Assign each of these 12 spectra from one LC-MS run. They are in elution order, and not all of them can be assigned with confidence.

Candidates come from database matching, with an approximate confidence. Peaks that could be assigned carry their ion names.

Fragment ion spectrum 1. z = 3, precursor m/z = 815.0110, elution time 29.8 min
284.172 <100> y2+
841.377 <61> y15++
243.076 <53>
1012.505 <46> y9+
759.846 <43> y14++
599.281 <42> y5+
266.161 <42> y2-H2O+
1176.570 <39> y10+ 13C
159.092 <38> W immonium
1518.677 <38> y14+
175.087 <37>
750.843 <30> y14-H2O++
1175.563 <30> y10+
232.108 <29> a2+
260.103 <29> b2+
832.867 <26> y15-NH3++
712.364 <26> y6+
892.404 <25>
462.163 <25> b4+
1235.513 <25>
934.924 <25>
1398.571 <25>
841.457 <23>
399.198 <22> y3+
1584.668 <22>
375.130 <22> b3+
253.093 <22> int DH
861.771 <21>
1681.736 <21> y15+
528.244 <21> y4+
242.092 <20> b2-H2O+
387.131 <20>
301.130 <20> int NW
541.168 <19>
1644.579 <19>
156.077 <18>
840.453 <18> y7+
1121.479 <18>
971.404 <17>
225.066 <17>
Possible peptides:
#1 GW(+15.99)DSNWYGGNDYGDKLAEDHK [likely]

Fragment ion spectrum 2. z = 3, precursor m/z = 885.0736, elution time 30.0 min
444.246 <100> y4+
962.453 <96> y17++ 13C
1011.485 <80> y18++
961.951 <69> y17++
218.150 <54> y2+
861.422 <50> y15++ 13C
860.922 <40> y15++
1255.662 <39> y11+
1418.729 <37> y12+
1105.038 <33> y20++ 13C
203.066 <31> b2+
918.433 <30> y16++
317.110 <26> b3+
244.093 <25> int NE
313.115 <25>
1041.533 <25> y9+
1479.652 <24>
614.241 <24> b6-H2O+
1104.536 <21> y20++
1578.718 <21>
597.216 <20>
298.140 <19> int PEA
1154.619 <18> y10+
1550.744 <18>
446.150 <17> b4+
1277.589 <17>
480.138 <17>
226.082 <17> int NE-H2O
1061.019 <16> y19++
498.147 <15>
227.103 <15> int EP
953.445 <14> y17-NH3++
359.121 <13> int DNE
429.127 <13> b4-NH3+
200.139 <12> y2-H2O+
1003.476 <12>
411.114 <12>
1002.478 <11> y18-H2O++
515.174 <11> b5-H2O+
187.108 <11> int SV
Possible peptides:
#1 SDNESVVSN(+0.98)GNMYTIRPNTEPEAK [probable]
Matched intensity: 84%
Cleavages seen: 14 of 23

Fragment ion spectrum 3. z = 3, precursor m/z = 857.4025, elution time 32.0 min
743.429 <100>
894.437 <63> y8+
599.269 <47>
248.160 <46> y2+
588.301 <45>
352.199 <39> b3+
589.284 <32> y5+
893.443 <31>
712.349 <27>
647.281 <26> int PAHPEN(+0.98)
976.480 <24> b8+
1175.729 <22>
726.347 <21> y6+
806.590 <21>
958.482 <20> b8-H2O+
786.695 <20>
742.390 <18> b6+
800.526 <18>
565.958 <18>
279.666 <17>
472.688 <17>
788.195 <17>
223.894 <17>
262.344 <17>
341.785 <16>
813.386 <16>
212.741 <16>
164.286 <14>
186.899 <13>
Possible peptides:
#1 LTHLNYSFYGTTYDPAHPEN(+0.98)TK [probable]
Matched intensity: 36%
Cleavages seen: 7 of 21

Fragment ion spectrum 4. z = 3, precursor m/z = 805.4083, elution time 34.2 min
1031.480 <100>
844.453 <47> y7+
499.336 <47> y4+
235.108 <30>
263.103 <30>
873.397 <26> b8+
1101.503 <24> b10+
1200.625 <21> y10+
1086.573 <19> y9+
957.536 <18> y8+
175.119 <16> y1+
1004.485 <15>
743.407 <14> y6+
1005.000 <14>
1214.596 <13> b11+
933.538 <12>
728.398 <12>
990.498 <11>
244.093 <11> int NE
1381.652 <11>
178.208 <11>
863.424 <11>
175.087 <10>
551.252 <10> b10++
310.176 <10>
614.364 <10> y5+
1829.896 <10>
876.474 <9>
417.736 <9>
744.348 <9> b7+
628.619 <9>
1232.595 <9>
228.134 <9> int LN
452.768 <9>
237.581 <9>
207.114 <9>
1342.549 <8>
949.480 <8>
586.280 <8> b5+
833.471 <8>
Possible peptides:
#1 KN(+0.98)NVESAEIDLNEITEDPVKR [possible]
#2 KNN(+0.98)VESAEIDLNEITEDPVKR [unlikely]

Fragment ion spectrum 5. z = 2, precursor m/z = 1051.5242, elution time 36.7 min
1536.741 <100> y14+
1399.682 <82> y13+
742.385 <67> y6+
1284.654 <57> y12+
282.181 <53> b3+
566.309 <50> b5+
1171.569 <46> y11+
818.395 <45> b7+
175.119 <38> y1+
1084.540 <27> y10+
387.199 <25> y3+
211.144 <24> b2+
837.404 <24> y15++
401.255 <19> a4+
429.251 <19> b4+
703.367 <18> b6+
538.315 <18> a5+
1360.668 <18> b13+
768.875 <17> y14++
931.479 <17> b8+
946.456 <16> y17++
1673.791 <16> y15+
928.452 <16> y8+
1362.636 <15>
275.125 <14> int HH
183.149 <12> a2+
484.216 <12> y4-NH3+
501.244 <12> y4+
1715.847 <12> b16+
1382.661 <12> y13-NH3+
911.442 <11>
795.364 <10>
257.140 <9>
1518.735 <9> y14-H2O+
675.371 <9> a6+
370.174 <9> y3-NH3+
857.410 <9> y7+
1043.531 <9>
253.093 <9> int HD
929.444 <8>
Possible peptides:
#1 (+26.02)-IAAFHHDLSGVADQLNPDR [probable]
Matched intensity: 94%
Cleavages seen: 14 of 18

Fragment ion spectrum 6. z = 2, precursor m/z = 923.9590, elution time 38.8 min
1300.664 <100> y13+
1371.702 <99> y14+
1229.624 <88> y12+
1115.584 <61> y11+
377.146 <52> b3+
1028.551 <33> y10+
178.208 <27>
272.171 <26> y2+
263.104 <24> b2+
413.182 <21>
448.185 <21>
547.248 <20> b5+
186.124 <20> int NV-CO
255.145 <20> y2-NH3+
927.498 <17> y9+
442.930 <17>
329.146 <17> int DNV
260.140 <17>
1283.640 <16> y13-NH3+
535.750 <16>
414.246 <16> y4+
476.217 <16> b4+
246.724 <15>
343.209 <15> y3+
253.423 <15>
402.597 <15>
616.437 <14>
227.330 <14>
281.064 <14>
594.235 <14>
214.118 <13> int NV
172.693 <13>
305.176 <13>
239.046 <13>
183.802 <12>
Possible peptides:
#1 FDNVAANSTN(-17.03)GLFVAAPR [likely]

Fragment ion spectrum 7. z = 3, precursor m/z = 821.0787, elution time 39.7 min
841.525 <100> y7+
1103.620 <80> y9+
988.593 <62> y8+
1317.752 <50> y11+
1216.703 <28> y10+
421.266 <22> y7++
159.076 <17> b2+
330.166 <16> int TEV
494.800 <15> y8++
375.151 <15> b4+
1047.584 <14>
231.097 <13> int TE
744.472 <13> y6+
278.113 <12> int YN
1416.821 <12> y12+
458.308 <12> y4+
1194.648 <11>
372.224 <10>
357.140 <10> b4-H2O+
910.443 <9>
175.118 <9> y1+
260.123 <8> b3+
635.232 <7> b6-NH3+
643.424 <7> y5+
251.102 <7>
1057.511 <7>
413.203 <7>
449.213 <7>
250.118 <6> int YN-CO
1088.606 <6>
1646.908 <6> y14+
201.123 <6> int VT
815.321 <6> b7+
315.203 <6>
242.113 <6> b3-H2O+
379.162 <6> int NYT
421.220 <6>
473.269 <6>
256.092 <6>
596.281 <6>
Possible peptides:
#1 TGTDYNYTEVTIDFPTK(+57.02)ALVR [probable]
Matched intensity: 84%
Cleavages seen: 14 of 20

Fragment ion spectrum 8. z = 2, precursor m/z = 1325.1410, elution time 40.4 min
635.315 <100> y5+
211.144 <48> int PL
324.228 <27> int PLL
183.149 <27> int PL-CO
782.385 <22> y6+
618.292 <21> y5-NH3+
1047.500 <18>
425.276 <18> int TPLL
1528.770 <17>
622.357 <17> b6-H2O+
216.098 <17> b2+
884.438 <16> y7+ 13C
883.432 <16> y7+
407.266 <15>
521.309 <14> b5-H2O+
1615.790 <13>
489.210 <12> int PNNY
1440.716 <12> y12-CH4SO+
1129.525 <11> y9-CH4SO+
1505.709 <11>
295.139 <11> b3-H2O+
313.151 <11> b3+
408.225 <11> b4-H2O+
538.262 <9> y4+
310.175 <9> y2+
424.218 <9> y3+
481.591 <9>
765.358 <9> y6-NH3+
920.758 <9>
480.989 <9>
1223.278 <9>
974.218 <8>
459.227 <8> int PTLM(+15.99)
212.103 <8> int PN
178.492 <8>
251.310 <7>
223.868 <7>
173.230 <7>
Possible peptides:
#1 NTPLLTTTESSPTLM(+15.99)YTFPNNYK [probable]
Matched intensity: 76%
Cleavages seen: 8 of 22
Peptide ends: one end was not made by the enzyme

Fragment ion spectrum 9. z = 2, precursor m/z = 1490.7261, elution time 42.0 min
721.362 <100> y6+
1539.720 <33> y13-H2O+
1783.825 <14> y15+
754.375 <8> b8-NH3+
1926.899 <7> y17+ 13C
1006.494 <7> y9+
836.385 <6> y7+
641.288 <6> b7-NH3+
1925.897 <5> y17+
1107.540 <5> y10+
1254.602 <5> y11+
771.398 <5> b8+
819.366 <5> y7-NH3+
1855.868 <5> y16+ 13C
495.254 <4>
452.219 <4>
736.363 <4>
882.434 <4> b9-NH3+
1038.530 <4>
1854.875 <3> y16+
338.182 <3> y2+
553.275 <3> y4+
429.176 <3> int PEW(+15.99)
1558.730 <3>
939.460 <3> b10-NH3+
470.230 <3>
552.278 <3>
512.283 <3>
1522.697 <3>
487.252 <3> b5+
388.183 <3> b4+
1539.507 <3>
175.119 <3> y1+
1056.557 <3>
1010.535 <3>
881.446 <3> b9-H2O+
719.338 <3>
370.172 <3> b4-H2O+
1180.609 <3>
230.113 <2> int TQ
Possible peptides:
#1 GTTQVGNIQGVAAPEW(+15.99)TFTGLDPATNYR [likely]
#2 GTTQVGNIQGVAAP(+15.99)EWTFTGLDPATNYR [unlikely]

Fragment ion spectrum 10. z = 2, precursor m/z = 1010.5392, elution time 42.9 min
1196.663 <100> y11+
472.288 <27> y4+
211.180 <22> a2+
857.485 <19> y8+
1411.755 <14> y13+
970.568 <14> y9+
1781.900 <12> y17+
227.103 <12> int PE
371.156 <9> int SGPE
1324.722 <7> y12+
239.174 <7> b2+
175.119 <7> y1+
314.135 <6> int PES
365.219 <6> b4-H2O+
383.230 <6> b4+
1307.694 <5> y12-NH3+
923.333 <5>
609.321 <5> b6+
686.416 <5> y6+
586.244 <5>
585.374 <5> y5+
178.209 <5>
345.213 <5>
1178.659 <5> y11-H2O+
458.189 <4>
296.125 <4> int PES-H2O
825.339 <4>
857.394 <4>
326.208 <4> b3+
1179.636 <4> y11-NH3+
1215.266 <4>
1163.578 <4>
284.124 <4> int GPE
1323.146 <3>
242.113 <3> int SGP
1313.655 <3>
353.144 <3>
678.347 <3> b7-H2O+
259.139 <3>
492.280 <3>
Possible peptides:
#1 (+26.02)-LVSGPESQPEIGNTLPLSR [probable]
Matched intensity: 85%
Cleavages seen: 12 of 18

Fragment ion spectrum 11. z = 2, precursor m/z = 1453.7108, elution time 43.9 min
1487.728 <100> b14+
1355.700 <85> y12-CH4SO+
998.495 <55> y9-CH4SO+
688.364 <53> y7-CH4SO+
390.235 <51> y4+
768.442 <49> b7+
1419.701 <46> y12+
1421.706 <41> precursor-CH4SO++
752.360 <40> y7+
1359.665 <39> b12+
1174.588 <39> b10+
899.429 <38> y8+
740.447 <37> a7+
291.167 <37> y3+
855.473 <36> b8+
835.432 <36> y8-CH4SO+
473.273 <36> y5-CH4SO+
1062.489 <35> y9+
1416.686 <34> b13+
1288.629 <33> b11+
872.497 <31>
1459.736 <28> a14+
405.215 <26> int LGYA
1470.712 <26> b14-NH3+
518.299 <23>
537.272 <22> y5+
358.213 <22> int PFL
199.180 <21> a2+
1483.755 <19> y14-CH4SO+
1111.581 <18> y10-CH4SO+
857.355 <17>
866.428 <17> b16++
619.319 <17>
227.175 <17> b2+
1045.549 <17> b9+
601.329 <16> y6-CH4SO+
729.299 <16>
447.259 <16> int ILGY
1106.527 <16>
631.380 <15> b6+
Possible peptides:
#1 IILGYAHSW(+3.99)ENAGAPFLYFSQM(+15.99)VGSK [probable]
Matched intensity: 91%
Cleavages seen: 17 of 25

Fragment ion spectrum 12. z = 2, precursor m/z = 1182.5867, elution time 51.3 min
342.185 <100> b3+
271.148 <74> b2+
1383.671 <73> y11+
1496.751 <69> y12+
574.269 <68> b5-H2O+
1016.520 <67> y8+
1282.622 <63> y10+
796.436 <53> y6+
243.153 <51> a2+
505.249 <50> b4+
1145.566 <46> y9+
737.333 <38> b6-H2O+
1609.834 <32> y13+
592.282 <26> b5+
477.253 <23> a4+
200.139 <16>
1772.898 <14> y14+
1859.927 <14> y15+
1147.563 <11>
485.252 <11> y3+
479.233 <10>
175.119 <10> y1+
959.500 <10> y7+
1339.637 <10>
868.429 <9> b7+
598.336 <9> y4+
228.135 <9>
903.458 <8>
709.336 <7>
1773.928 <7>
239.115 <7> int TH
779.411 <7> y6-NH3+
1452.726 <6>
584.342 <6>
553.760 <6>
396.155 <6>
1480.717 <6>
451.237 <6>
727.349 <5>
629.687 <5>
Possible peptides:
#1 (+26.02)-MLAYSYILTHEGYPTIFYR [probable]
Matched intensity: 88%
Cleavages seen: 15 of 18

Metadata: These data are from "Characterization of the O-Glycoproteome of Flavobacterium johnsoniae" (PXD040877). The sample is from Flavobacterium johnsoniae UW101. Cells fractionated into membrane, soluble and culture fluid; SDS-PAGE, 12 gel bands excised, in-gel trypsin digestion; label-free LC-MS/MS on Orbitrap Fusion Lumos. Sample details: strain: UW101; extract: SDS-PAGE gel bands, trypsin digest. The digesting enzyme was trypsin. Mass spectrometer: Orbitrap Fusion Lumos.